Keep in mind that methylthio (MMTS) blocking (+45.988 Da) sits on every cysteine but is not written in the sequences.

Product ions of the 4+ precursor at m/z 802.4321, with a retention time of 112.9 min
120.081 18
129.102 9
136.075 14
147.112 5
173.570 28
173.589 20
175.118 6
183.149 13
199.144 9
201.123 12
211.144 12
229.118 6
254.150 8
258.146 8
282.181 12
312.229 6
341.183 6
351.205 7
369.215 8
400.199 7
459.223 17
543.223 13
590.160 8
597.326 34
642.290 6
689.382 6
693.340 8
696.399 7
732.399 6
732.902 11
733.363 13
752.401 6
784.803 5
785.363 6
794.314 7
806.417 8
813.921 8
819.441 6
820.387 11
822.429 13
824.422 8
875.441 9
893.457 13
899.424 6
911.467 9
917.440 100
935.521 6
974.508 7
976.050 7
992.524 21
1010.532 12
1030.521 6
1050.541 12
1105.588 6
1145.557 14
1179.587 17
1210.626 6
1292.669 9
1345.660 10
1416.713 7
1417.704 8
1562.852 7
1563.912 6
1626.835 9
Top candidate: EPFHSILSVLSGLTVPIASIDIPSGWDVEK
Confidence: 90%
Alternative assignments: none found
Modified residues: none
Molecular formula: C148H232N34O45
Calculated monoisotopic mass: 3205.6911 Da
Mass error: +2.6 ppm
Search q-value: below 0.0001
Observed mass: 3205.699 Da
Interpreted peaks: 147.11: y1; 733.36: y6; 820.39: y7; 917.44: y8; 459.22: y8(2+); 1030.52: y9; 1145.56: y10; 1345.66: y12; 1416.71: y13; 1626.84: y15; 813.92: y15(2+); 824.42: b7; 911.47: b8; 1010.53: b9; 1210.63: b11; 129.10: y1-H2O; 258.15: y2-H2O; 899.42: y8-H2O; 693.34: b6-H2O; 806.42: b7-H2O; 893.46: b8-H2O; 992.52: b9-H2O; 1105.59: b10-H2O; 732.40: b14-H2O(2+); 1562.85: b15-H2O; 183.15: int PI-CO; 201.12: int SI; 211.14: int PI; 229.12: int ID; 282.18: int PIA; 369.22: int PIAS; 543.22: int PSGWD; 597.33: int PIASID; 642.29: int PSGWDV; 120.08: imm(F)

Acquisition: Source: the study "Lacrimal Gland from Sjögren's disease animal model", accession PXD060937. Species sampled: Mus musculus. Conditions of this sample: material: lacrimal gland; strain: BALB/c; health: healthy control; time: 38 weeks of age; extract: urea lysate, S-Trap tryptic digest. Cleavage enzyme: trypsin. Instrument and fragmentation method: Orbitrap Fusion ETD, HCD.